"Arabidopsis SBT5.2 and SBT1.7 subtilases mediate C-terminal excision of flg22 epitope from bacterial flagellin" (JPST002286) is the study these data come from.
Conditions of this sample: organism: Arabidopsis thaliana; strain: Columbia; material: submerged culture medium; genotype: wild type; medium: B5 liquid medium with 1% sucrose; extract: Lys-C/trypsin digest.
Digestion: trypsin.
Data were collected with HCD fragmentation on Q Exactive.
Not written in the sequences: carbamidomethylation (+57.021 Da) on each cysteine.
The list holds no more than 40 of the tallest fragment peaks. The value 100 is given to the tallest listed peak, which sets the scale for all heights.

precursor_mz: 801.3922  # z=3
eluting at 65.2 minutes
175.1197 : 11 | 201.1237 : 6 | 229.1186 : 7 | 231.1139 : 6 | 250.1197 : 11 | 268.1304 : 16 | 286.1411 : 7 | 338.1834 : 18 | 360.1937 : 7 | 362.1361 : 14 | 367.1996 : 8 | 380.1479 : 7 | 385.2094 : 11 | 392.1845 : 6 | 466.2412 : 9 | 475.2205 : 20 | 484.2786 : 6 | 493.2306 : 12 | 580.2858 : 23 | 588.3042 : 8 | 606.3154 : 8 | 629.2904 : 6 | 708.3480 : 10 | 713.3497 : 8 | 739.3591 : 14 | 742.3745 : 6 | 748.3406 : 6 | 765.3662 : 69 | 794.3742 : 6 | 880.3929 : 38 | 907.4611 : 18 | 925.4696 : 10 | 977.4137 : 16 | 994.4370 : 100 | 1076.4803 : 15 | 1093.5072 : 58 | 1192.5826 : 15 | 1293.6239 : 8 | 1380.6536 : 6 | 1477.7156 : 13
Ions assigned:
ion	m/z
y1	175.1197
y2	338.1834
y3	466.2412
y4	580.2858
y5	708.3480
y6	765.3662
y7	880.3929
y8	994.4370
y9	1093.5072
y10	1192.5826
y11	1293.6239
y12	1380.6536
y13	1477.7156
y13^2+	739.3591
b2	229.1186
b3	392.1845
b4	493.2306
b5	606.3154
b8	925.4696
y6-NH3	748.3406
y8-NH3	977.4137
y9-NH3	1076.4803
b4-H2O	475.2205
b5-H2O	588.3042
b8-H2O	907.4611
a2	201.1237
internal-PST-H2O	268.1304
internal-PST	286.1411
internal-DYT-H2O	362.1361
internal-DYT	380.1479
internal-PSTV	385.2094
internal-PSTVV	484.2786
Candidate sequences:
#1 LDYTLFTAPSTVVNDGQNQYR (confidence 99%)
PTMs: none
Molecular formula: C106H160N28O36
Explained intensity: 91%
Bonds covered: 17 of 20
Measured neutral mass: 2401.155 Da
Stretches of unproven order: L1-D2, F6-A8